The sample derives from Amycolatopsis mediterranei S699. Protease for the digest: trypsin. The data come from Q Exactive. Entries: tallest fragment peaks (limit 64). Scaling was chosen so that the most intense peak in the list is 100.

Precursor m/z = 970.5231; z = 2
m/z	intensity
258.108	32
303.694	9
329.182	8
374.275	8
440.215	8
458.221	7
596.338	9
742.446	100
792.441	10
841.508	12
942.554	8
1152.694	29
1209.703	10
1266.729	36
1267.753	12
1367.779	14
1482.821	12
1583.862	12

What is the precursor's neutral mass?
1939.032 Da, which is the difference m/z − 1.00728 multiplied by 2.

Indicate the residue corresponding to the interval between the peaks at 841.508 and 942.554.
Gap 101.046: threonine (T), residue mass 101.048.

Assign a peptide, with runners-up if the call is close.
GAEVTDTGGPITVPVGDKVK (confidence 0.99)

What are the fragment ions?
b(3)+ 258.108, y(3)+ 374.275, b(5)-H2O+ 440.215, b(5)+ 458.221, PVGDKV internal 596.338, y(7)+ 742.446, y(16)++ 792.441, y(8)+ 841.508, y(9)+ 942.554, y(11)+ 1152.694, y(12)+ 1209.703, y(13)+ 1266.729, y(14)+ 1367.779, y(15)+ 1482.821, y(16)+ 1583.862

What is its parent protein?
ATP synthase subunit beta (atpD, A0A9R0UD36), residues 77 to 96.